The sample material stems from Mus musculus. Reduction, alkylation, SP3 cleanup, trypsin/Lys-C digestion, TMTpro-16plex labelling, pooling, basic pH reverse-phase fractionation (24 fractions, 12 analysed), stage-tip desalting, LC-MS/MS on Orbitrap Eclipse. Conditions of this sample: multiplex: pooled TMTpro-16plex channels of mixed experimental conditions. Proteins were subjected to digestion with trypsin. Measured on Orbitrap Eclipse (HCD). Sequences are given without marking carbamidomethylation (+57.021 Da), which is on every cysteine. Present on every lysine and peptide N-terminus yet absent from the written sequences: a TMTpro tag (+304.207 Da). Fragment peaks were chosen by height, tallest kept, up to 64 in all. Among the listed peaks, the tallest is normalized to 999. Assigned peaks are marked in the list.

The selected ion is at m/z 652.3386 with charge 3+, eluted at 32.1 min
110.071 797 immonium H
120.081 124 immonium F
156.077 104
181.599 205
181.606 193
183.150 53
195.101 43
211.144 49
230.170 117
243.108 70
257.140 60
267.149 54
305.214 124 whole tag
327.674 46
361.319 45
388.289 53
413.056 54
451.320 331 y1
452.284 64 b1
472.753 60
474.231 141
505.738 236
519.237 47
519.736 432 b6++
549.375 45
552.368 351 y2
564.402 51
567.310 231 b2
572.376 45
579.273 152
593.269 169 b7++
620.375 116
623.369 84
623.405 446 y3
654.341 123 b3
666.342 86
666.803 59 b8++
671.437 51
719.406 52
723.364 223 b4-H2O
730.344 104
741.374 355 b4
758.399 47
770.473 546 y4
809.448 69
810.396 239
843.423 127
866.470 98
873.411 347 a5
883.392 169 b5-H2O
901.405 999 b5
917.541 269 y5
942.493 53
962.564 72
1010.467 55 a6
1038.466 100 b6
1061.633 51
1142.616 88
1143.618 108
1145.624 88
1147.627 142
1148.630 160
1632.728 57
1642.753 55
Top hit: FDSSCHFFATK - 99%
Theoretical neutral mass: 1953.9904 Da | Protein match: SPARC (Sparc, P07214) | Residues the ladder does not order: none